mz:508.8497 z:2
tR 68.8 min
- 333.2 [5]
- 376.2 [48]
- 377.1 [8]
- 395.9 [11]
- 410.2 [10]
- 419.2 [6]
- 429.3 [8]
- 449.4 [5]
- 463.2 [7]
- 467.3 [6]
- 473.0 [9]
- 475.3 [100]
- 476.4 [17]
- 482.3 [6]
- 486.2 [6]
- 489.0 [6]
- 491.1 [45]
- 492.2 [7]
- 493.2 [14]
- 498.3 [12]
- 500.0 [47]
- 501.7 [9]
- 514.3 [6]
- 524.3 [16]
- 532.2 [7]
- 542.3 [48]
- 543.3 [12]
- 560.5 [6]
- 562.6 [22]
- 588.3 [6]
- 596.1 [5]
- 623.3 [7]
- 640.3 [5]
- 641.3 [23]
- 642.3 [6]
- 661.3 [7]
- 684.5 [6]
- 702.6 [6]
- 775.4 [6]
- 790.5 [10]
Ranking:
1. LITTLVK(+229.16), probability 90%
Mass error: +0.4 ppm
Backbone bonds with an ion: 4 of 6
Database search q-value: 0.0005
Precursor neutral mass: 1015.685 Da
Annotated peaks: 376.2 is y1 | 377.1 is y1 iso1 | 395.9 is y5(2+) | 429.3 is b4 | 475.3 is y2 | 476.4 is y2 iso1 | 500.0 is p-H2O(2+) | 514.3 is a5 | 524.3 is b5-H2O | 542.3 is b5 | 543.3 is b5 iso1 | 588.3 is y3 | 623.3 is b6-H2O | 641.3 is b6 | 642.3 is b6 iso1 | 790.5 is y5

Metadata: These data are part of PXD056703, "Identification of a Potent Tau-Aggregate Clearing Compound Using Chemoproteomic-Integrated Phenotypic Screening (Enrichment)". Species sampled: Homo sapiens. Sample details: strain: SH-SY5Y; material: cell lysate; extract: streptavidin enrichment of probe-labelled proteins. Digestion was done with trypsin. Acquired on Orbitrap Fusion Lumos with CID. Fragment m/z values are accurate only to about 0.5.